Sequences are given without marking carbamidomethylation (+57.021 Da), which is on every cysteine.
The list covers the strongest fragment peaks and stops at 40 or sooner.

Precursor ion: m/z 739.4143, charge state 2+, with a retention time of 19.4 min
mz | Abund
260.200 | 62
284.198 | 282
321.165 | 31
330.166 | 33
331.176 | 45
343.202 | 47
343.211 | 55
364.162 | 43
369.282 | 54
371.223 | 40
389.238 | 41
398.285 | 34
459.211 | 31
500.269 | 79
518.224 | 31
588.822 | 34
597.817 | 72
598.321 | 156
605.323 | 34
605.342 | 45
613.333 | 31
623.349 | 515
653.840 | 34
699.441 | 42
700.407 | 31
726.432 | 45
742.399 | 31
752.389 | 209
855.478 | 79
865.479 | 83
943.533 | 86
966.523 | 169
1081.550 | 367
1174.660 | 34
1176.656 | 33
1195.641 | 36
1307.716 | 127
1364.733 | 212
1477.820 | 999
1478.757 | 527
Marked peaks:
ion	m/z
y2	260.200
y3	389.238
y5	623.349
y6	752.389
y7	865.479
y8	966.523
y9	1081.550
y10^2+	597.817
y11	1307.716
y12	1364.733
b3	284.198
b7	726.432
b8	855.478
y3-H2O	371.223
y5-H2O	605.342
y10-H2O^2+	588.822
precursor	1477.820
int. IDT	330.166
int. EPH	364.162
Proposed peptide: IGLIDTLEPHELK
Probability: 99%
PTMs: none
Molecular formula: C67H112N16O21
Monoisotopic mass: 1476.8188 Da
Precursor error: -3.2 ppm
Explained intensity: 70%
Source protein: DNA polymerase III subunit alpha (Amuc_0374, B2UNA1)
Residues: 996-1008
Taxon: Akkermansia muciniphila
Order not shown by the fragments: P9-H10, L12-K13

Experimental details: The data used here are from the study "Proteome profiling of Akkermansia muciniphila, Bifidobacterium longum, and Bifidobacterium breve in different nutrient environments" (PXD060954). The sample material stems from Akkermansia muciniphila ATCC BAA-835. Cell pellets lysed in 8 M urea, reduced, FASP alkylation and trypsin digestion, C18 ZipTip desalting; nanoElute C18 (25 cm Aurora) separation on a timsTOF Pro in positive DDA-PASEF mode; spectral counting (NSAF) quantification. Sample conditions: strain: ATCC BAA-835; treatment: monoculture; medium: BHI base medium; material: cell pellet; time: 24 h. Peptides were generated by digestion with trypsin. The experiment used timsTOF Pro as its mass spectrometer.